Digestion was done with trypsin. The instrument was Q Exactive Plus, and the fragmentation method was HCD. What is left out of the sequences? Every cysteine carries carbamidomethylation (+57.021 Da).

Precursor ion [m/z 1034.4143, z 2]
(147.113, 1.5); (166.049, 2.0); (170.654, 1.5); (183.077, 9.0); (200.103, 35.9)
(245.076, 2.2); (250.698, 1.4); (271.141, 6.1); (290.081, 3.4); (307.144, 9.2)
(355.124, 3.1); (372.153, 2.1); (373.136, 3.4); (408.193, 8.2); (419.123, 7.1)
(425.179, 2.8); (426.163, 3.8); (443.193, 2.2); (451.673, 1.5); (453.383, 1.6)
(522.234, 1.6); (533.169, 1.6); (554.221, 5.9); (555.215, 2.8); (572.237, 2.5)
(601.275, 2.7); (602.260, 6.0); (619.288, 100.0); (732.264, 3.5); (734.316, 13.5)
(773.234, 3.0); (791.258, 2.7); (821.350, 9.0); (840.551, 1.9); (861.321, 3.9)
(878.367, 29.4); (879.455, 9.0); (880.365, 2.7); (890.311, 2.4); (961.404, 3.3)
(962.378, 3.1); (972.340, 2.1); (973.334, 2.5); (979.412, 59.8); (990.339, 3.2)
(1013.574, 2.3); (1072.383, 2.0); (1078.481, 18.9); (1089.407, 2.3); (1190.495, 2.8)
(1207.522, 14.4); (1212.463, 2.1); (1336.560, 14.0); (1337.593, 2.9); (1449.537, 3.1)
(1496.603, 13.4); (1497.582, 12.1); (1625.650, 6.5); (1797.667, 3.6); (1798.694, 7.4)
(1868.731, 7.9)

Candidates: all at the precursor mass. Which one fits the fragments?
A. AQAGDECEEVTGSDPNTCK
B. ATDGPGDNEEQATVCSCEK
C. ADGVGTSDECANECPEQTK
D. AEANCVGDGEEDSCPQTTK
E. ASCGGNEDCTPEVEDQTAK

Candidate A, AQAGDECEEVTGSDPNTCK.

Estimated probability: 99%
What each peak is: 147.113 = y1; 183.077 = b2-NH3; 200.103 = b2; 245.076 = internal DE; 271.141 = b3; 290.081 = internal EC; 307.144 = y2; 372.153 = internal QAGD; 373.136 = internal AGDE; 408.193 = y3; 419.123 = internal ECE; 425.179 = b5-H2O; 426.163 = b5-NH3; 443.193 = b5; 522.234 = y4; 554.221 = b6-H2O; 555.215 = b6-NH3; 572.237 = b6; 601.275 = y5-H2O; 602.260 = y5-NH3; 619.288 = y5; 732.264 = b7; 734.316 = y6; 821.350 = y7; 861.321 = b8; 878.367 = y8; 961.404 = y9-H2O; 962.378 = y9-NH3; 972.340 = b9-H2O; 973.334 = b9-NH3; 979.412 = y9; 990.339 = b9; 1072.383 = b10-NH3; 1078.481 = y10; 1089.407 = b10; 1190.495 = y11-NH3; 1207.522 = y11; 1336.560 = y12; 1449.537 = b14; 1496.603 = y13; 1625.650 = y14; 1797.667 = y16; 1868.731 = y17